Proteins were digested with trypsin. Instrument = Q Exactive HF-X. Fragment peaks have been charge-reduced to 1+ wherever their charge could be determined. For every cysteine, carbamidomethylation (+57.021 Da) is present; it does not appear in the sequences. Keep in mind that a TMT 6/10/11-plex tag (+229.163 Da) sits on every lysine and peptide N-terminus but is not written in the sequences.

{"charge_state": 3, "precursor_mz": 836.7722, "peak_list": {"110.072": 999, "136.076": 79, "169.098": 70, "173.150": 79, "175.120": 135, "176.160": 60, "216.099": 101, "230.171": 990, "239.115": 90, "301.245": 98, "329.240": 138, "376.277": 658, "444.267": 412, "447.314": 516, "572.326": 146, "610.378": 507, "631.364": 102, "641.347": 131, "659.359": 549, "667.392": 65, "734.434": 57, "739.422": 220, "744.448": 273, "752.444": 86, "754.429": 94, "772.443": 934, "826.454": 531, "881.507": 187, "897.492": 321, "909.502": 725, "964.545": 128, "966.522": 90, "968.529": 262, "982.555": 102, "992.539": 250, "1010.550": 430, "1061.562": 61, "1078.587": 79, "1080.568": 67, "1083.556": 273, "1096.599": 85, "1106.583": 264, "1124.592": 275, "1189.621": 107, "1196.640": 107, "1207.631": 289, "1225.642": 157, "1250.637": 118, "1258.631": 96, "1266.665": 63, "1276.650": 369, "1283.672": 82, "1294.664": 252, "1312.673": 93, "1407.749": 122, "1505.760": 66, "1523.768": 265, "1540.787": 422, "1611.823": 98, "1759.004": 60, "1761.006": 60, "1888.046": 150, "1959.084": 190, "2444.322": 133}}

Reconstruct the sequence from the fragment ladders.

Neutral precursor mass: 2507.295 Da, from m/z 836.7722 at charge 3+.

The y series goes from the C-terminus, and its starting value is water plus a proton (19.018):
y1 376.277: +357.259 = K(+229.16)
y2 447.314: +71.037 = A
y3 610.378: +163.064 = Y
y4 739.422: +129.044 = E
y5 826.454: +87.032 = S
y6 897.492: +71.038 = A
y7 968.529: +71.037 = A
y8 1083.556: +115.027 = D
y9 1196.640: +113.084 = L/I
y10 1283.672: +87.032 = S
Final y -> MH+: 1224.63 = residues not identified by this step

Stepping through the b ions from the N-terminus, beginning from a proton (1.007):
b1 329.240: +328.233 = V with the terminal +229.16
b2 444.267: +115.027 = D
b3 572.326: +128.059 = Q
b4 659.359: +87.033 = S
b5 772.443: +113.084 = L/I
b6 909.502: +137.059 = H
b7 1010.550: +101.048 = T
b8 1124.592: +114.042 = N
b9 1225.642: +101.050 = T
b10 1312.673: +87.031 = S
b12 1540.787: +228.114 = perhaps D + L/I, or E + V (order unknown)
b13 1611.823: +71.036 = A

Calculated mass 2507.291 Da; matched peptide VDQSLHTNTSLDAASEYAK. Caveat: nothing in these steps tells L from I.

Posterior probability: 0.99
Assigned peaks: 376.277 y1+ | 447.314 y2+ | 610.378 y3+ | 739.422 y4+ | 826.454 y5+ | 897.492 y6+ | 968.529 y7+ | 1083.556 y8+ | 1196.640 y9+ | 1283.672 y10+ | 329.240 b1+ | 444.267 b2+ | 572.326 b3+ | 659.359 b4+ | 772.443 b5+ | 909.502 b6+ | 1010.550 b7+ | 1124.592 b8+ | 1225.642 b9+ | 1312.673 b10+ | 1540.787 b12+ | 1611.823 b13+ | 641.347 b4-H2O+ | 754.429 b5-H2O+ | 992.539 b7-H2O+ | 1106.583 b8-H2O+ | 1207.631 b9-H2O+ | 1294.664 b10-H2O+ | 1407.749 b11-H2O+ | 1523.768 b12-NH3+ | 301.245 a1+ | 631.364 a4+ | 744.448 a5+ | 881.507 a6+ | 982.555 a7+ | 1096.599 a8+ | 216.099 internal QS | 239.115 internal HT | 110.072 immonium H | 136.076 immonium Y | 230.171 whole tag